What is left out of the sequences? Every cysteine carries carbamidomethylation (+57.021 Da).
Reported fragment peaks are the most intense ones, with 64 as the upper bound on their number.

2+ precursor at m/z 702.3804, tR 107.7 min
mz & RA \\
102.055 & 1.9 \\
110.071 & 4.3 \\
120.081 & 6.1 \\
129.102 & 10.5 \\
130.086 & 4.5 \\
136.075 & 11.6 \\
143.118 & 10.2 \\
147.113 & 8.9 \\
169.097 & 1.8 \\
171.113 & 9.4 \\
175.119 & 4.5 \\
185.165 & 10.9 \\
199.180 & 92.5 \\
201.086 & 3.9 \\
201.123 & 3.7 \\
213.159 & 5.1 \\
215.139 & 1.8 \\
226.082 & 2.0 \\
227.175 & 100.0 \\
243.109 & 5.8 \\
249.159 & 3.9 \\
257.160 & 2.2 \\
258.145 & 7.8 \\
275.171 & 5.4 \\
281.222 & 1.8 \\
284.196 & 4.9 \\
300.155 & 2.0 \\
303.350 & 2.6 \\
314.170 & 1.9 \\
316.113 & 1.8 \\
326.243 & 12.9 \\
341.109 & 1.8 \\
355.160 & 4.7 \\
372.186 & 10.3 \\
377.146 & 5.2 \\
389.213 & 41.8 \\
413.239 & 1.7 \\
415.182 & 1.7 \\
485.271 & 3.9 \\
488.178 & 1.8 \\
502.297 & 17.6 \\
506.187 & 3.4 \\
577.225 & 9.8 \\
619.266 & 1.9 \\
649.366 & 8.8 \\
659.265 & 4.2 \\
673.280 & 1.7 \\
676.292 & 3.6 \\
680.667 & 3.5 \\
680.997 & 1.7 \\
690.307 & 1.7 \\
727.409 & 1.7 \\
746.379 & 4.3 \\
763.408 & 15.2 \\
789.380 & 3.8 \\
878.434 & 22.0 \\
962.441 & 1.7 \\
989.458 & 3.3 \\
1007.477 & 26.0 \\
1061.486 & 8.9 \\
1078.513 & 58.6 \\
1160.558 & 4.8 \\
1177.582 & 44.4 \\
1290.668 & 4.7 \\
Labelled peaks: {"y1": 147.113, "y2": 275.171, "y3": 389.213, "y4": 502.297, "y5": 649.366, "y6": 763.408, "y7": 878.434, "y8": 1007.477, "y9": 1078.513, "y10": 1177.582, "y11": 1290.668, "b2": 227.175, "b3": 326.243, "y1-H2O": 129.102, "y1-NH3": 130.086, "y2-H2O": 257.160, "y2-NH3": 258.145, "y3-NH3": 372.186, "y4-NH3": 485.271, "y6-NH3": 746.379, "y8-H2O": 989.458, "y9-NH3": 1061.486, "y10-NH3": 1160.558, "a2": 199.180, "int(VA-CO)": 143.118, "int(VA)": 171.113, "int(LV-CO)": 185.165, "int(AE)": 201.086, "int(LV)": 213.159, "int(NQ)": 243.109, "int(LVA)": 284.196, "int(VAE)": 300.155, "int(AED)": 316.113, "int(DNF)": 377.146, "int(LVAE)": 413.239, "int(VAED)": 415.182, "int(EDNF)": 506.187, "Imm-E": 102.055, "Imm-F": 120.081}
Match: ILVAEDNFINQK [99%]
Modifications: none | Error: +0.4 ppm | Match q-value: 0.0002 | Observed mass: 1402.746 Da

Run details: Sample conditions: organism: microbial mat metagenome (Epsilon- and Gammaproteobacteria); material: filamentous microbial biofilm; setting: shallow-water marine gas vent, about 3 m depth; extract: total protein, Laemmli buffer and urea, in-gel trypsin digest; method: label-free nanoLC-MS/MS, C18, Q Exactive HF, data-dependent acquisition. Digestion of the proteins employed trypsin.